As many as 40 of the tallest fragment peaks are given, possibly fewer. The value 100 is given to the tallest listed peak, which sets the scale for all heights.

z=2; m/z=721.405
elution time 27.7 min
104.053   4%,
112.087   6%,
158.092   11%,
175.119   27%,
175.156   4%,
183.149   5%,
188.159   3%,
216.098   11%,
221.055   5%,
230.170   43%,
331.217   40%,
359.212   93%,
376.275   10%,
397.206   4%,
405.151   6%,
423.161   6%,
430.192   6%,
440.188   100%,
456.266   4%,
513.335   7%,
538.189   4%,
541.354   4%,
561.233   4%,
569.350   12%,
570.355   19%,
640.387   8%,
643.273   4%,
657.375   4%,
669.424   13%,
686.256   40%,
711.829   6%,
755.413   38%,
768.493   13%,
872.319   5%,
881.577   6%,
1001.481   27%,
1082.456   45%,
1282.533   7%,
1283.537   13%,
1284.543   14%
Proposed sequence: TNVDMIVVGHK[TMT6plex] - strong, 90%
Mods: a TMT 6/10/11-plex tag on K11
Chemical formula: C60[13C]4H109N16[15N]O18S
Calculated mass: 1440.7962 Da
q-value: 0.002
Taxon: Oceanidesulfovibrio marinus
Observed mass: 1440.795 Da
Order not shown by the fragments: T1-N2, V3-D4
Marked peaks: M immonium 104.053, b2 216.098, intact tag 230.170, y1 376.275, b4 430.192, y2 513.335, b5 561.233, y3 570.355, y4 669.424, y5 768.493, y6 881.577

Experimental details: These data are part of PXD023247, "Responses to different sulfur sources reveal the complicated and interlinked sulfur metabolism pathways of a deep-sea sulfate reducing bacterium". Organism of origin: Oceanidesulfovibrio marinus. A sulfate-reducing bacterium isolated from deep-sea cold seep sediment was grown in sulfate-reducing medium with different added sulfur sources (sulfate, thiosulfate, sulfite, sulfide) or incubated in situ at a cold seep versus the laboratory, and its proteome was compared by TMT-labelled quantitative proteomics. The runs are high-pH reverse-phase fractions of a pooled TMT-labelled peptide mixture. Recorded for this sample: run type: fraction series; strain: CS1; material: cells. Proteins were proteolysed with trypsin. The mass spectrometer used was Q Exactive Plus, with HCD as the fragmentation method.